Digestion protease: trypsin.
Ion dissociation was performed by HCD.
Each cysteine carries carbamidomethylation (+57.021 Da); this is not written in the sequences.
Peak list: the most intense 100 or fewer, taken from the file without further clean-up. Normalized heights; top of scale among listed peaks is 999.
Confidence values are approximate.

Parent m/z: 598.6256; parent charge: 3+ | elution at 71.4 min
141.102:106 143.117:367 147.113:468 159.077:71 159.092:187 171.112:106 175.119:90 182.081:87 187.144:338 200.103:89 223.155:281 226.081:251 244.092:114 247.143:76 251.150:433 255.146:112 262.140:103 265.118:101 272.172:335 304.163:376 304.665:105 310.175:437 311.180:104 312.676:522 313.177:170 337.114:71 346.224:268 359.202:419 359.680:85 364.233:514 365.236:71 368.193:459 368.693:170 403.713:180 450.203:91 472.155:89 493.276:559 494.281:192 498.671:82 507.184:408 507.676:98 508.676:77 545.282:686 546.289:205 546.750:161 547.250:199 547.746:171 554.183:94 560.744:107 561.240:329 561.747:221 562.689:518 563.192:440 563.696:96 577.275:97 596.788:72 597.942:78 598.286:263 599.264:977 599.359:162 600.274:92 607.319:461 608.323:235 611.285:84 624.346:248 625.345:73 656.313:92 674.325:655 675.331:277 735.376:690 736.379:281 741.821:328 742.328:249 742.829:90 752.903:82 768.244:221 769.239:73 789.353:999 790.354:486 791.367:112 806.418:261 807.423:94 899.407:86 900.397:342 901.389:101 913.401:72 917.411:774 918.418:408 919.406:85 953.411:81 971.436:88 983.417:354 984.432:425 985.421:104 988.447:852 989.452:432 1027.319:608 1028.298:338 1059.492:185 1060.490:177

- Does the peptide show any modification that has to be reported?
  No, nothing to report.

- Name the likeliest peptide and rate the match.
  HILENQAAQDEWSPR
Estimated confidence: near certain

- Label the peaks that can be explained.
  159.09 [immonium W], 175.12 [y1], 200.10 [int QA], 223.16 [a2], 226.08 [int EN-H2O], 244.09 [int EN], 247.14 [b4++], 251.15 [b2], 255.15 [y2-NH3], 272.17 [y2], 304.16 [b5++], 304.67 [b5++ M+1], 346.22 [b3-H2O], 359.20 [y3], 359.68 [b6-NH3++], 364.23 [b3], 365.24 [b3 M+1], 368.19 [b6++], 368.69 [b6++ M+1], 403.71 [b7++], 450.20 [y7-H2O++], 493.28 [b4], 494.28 [b4 M+1], 545.28 [y4], 546.29 [y4 M+1], 607.32 [b5], 608.32 [b5 M+1], 656.31 [y5-H2O], 674.33 [y5], 675.33 [y5 M+1], 735.38 [b6], 736.38 [b6 M+1], 789.35 [y6], 790.35 [y6 M+1], 806.42 [b7], 807.42 [b7 M+1], 899.41 [y7-H2O], 917.41 [y7], 918.42 [y7 M+1], 988.45 [y8], 989.45 [y8 M+1], 1059.49 [y9], 1060.49 [y9 M+1]

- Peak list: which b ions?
  b2, b3, b4, b5, b6 and b7.

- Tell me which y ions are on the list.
  y1, y2, y3, y4, y5, y6, y7, y8 and y9.

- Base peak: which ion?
  Assignment for m/z 789.353: y6, i.e. the last 6 residues (DEWSPR), charge 1+.